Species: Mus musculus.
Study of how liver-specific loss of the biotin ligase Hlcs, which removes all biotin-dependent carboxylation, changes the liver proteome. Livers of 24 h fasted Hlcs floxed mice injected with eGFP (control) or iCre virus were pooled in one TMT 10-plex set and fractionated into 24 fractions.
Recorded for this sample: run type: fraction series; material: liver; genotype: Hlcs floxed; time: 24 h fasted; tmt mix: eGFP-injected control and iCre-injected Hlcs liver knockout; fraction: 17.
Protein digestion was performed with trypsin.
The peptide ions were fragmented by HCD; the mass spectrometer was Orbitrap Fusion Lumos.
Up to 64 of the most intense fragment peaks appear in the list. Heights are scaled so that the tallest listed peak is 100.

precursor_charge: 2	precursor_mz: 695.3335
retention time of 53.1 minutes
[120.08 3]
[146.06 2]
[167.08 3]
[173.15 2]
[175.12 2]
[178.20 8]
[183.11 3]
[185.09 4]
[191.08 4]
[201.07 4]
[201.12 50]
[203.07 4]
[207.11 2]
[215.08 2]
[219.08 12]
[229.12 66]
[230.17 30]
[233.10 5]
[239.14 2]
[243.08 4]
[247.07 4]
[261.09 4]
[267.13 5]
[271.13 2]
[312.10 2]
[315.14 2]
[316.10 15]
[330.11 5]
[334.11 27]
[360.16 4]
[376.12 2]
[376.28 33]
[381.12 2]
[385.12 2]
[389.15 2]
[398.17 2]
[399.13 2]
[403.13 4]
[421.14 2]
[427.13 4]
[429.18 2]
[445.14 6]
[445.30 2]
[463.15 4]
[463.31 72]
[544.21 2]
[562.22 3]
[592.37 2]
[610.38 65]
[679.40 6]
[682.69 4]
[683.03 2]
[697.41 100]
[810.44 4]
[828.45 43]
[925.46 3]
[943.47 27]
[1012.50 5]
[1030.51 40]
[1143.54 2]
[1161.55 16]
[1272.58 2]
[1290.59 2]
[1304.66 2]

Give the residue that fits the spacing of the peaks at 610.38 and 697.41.
Measured gap 87.03 versus residue mass 87.03: a match to serine (S).

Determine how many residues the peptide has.
10 amino acid residues.

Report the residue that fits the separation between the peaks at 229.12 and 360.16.
A residue mass of 131.04, that of methionine (M), matches the observed gap of 131.04.

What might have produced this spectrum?
VEMSDMSFSK[TMT6plex]
Est. probability: 0.99

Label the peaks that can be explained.
y1	376.28
y2	463.31
y3	610.38
y4	697.41
y5	828.45
y6	943.47
y7	1030.51
y8	1161.55
y9	1290.59
b2	229.12
b3	360.16
b5	562.22
y2-H2O	445.30
y3-H2O	592.37
y4-H2O	679.40
y5-H2O	810.44
y6-H2O	925.46
y7-H2O	1012.50
y8-H2O	1143.54
y9-H2O	1272.58
b4-H2O	429.18
b5-H2O	544.21
a2	201.12
MS-CO internal	191.08
MS-H2O internal	201.07
SD internal	203.07
MS internal	219.08
EM-CO internal	233.10
EM-H2O internal	243.08
DM internal	247.07
EM internal	261.09
MSD-H2O internal	316.10
MSD internal	334.11
SDMS internal	421.14
EMSD internal	463.15
imm(F)	120.08
tag ion	230.17